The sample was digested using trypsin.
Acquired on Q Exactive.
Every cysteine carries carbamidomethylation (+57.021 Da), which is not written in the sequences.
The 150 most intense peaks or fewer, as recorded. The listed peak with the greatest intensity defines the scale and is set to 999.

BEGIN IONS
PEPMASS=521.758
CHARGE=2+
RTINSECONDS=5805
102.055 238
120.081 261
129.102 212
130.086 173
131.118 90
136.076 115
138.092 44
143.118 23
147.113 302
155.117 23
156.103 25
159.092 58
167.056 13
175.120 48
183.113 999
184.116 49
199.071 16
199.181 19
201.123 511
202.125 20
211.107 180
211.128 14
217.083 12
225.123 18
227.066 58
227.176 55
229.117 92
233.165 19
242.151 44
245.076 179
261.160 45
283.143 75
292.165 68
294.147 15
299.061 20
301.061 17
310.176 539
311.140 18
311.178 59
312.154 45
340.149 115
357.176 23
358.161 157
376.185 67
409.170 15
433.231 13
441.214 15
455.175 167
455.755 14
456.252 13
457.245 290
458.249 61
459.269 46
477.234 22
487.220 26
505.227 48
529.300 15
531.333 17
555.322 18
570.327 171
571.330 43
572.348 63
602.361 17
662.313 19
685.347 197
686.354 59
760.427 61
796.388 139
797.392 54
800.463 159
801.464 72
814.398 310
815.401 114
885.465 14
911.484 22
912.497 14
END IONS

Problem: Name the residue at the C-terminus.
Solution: Lysine [K].

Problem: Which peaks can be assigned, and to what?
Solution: 147.11 = y1; 310.18 = y2; 457.25 = y3; 570.33 = y4; 685.35 = y5; 814.40 = y6; 229.12 = b2; 358.16 = b3; 129.10 = y1-H2O; 130.09 = y1-NH3; 292.17 = y2-H2O; 796.39 = y6-H2O; 211.11 = b2-H2O; 340.15 = b3-H2O; 455.18 = b4-H2O; 102.06 = a1; 201.12 = a2; 217.08 = int(ED-CO); 227.07 = int(ED-H2O); 233.17 = int(LF-CO); 245.08 = int(ED); 261.16 = int(LF); 283.14 = int(FY-CO); 311.14 = int(FY); 376.19 = int(DLF); 505.23 = int(EDLF); 120.08 = F immonium; 136.08 = Y immonium; 202.13 = a2 M+1; 311.18 = y2 M+1; 458.25 = y3 M+1; 571.33 = y4 M+1; 686.35 = y5 M+1; 797.39 = y6-H2O M+1; 815.40 = y6 M+1

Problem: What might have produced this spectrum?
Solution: EVEDLFYK (near certain)

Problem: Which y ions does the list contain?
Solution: y1, y2, y3, y4, y5 and y6.

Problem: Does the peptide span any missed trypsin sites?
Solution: The peptide contains none.